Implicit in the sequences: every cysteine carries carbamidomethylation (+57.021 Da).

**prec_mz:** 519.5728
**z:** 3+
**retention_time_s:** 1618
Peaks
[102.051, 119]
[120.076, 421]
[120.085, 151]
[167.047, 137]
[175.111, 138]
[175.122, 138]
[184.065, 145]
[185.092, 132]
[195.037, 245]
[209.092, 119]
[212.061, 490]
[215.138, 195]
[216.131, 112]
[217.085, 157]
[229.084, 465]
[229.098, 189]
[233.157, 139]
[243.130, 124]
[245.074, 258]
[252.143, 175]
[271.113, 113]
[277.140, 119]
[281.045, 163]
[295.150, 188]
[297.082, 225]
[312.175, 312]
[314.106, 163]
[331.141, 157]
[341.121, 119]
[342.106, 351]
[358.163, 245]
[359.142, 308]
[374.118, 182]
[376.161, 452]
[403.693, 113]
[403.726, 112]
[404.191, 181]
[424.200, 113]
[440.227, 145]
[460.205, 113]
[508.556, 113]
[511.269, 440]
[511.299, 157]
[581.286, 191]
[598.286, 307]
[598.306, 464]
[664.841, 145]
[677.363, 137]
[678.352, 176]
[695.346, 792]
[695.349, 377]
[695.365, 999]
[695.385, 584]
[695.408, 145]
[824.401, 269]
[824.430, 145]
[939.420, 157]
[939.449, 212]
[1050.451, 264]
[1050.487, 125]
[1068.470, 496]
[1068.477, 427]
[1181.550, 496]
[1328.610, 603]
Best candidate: NNFLEDEPSAQHR, high, 99%
Modifications: none
Formula: C65H97N21O24
Calculated monoisotopic mass: 1555.7015 Da
Mass error: -3.2 ppm
Explained intensity: 41%
Bonds covered: 10 of 12
Protein match: Kallikrein-1 (Klk1, P15947)
Protein positions: 78-90
Organism: Mus musculus
Order taken from the database: A10-Q11
Peaks accounted for: y1 +R (175.122), y2 +H (312.175), y4 +AQ (511.269), y5 +S (598.306), y6 +P (695.365), y7 +E (824.401), y8 +D (939.420), y9 +E (1068.470), y10 +L (1181.550), y11 +F (1328.610), b2 +NN (229.098), b3 +F (376.161), y2-NH3 (295.150), y5-NH3 (581.286), y7-H2O^2 (403.693), y7-NH3^2 (404.191), y9-H2O (1050.451), b3-NH3 (359.142), int. LED (358.163), int. EDE (374.118)

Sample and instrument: Origin (species): Mus musculus. Peptides were generated by digestion with trypsin. Which instrument? TripleTOF 5600.